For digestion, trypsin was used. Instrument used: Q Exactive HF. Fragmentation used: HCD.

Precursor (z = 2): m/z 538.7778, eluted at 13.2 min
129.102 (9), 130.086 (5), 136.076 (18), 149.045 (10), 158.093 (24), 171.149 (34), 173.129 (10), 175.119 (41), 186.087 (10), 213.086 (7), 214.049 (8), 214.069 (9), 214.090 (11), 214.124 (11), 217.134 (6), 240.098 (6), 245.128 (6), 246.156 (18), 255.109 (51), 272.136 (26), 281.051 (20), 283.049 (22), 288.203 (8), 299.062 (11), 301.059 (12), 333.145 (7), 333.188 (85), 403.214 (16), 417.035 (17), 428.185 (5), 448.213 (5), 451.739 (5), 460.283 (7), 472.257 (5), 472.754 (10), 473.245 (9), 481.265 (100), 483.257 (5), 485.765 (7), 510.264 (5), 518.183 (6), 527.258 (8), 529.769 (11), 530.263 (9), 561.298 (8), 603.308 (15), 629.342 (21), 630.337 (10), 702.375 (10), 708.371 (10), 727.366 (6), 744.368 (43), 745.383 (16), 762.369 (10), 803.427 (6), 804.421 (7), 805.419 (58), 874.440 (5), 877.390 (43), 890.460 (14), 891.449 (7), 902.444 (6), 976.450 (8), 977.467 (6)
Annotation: 175.119 is y_1 +R | 333.188 is y_3 +GT | 448.213 is y_4 +D | 561.298 is y_5 +L | 708.371 is y_6 +F | 805.419 is y_7 +P | 403.214 is y_7^2 | 481.265 is y_8^2 +R | 272.136 is b_2 +DR | 629.342 is b_5 +PFL | 744.368 is b_6 +D | 902.444 is b_8 +GT | 158.093 is y_1-NH3 | 472.257 is y_8-H2O^2 | 472.754 is y_8-NH3^2 | 255.109 is b_2-NH3 | 874.440 is a_8 | 529.769 is prec-H2O^2 | 530.263 is prec-NH3^2 | 217.134 is int. PF-CO | 245.128 is int. PF
Peptide: DRPFLDGTR
Match probability: 99%
Also possible: -
Elemental formula: C46H73N15O15
Precursor error: -0.0 ppm
Share of listed intensity explained: 53%
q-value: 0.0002
Neutral mass: 1075.541 Da